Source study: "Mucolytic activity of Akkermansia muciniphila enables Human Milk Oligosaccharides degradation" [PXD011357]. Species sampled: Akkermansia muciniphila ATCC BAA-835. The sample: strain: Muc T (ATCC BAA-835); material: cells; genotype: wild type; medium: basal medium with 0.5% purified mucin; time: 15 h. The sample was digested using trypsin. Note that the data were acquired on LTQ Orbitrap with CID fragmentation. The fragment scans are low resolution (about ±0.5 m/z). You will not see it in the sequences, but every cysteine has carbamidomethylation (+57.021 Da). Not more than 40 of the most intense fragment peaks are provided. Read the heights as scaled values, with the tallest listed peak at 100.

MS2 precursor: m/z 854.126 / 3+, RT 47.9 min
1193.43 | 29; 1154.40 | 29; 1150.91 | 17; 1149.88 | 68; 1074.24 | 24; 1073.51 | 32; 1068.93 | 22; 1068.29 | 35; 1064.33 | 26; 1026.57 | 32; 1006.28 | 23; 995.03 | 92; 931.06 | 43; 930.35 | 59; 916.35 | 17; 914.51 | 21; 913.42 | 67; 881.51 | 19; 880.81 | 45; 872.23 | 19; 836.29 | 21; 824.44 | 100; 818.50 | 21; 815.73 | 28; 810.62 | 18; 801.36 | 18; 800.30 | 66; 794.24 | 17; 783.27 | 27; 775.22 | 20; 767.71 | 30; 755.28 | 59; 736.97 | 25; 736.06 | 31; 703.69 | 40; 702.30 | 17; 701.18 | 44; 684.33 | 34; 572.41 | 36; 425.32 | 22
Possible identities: {"VPSKEEIAPIVNEQLIVEFYSR": "99%"}
Molecular formula: C117H186N28O36
Theoretical neutral mass: 2559.3585 Da
Share of listed intensity explained: 68%
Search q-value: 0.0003
From protein: Small ribosomal subunit protein uS4 (rpsD, B2UNG3)
Position in protein: 182-203
Protein's organism: Akkermansia muciniphila
Measured neutral mass: 2559.356 Da
Identified fragments: 425.32 y3, 572.41 y4, 701.18 y5, 702.30 y5 iso1, 703.69 b13 2+, 767.71 b14 2+, 783.27 b7, 800.30 y6, 801.36 y6 iso1, 824.44 b15 2+, 836.29 b8-H2O, 872.23 b16-H2O 2+ or b16-NH3 2+, 880.81 b16 2+, 913.42 y7, 914.51 y7 iso1, 930.35 b17 2+, 995.03 b18 2+, 1026.57 y8, 1064.33 b10, 1068.29 b19 2+, 1149.88 b20 2+, 1154.40 y9, 1193.43 b21 2+